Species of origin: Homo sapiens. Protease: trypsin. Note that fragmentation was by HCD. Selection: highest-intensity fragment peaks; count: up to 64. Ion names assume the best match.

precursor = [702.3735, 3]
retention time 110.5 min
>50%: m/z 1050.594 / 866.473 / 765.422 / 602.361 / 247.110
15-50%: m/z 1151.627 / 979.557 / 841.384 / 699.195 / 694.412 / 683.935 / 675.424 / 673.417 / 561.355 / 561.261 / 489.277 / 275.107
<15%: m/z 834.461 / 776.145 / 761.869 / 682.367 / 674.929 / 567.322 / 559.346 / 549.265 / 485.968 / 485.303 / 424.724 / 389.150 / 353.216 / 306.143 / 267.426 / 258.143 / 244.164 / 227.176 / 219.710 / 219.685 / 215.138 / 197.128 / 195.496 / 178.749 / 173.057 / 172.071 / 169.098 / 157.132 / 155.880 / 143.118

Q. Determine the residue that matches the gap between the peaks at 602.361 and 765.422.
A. Observed 163.061, residue mass 163.063, matched to tyrosine (Y).

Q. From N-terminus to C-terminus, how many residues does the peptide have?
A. Peptide length = 19 residues.

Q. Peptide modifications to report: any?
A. Yes. Modification(s): carbamidomethylation on C1 and deamidation on N3.

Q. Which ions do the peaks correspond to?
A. 489.28 y4; 602.36 y5; 765.42 y6; 866.47 y7; 979.56 y8; 1050.59 y9; 1151.63 y10; 389.15 b3; 841.38 b8; 567.32 y10-H2O++; 169.10 int PA; 172.07 int GN; 197.13 int LT-H2O; 215.14 int LT

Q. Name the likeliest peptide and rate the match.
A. C[Carbamidomethyl]LN[Deamidated]PALGNLTALTYLNLSR
Match confidence: good, 90%
Alternative assignments: C[Carbamidomethyl]LNPALGN[Deamidated]LTALTYLNLSR, speculative, 5%

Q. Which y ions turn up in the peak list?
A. y4, y5, y6, y7, y8, y9 and y10.

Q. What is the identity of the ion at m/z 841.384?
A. You are looking at b8 at m/z 841.384, which corresponds to the first 8 residues (CLNPALGN), charge 1+.

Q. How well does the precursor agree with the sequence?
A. Theoretical m/z = 702.3735, thus error = 0.0 ppm.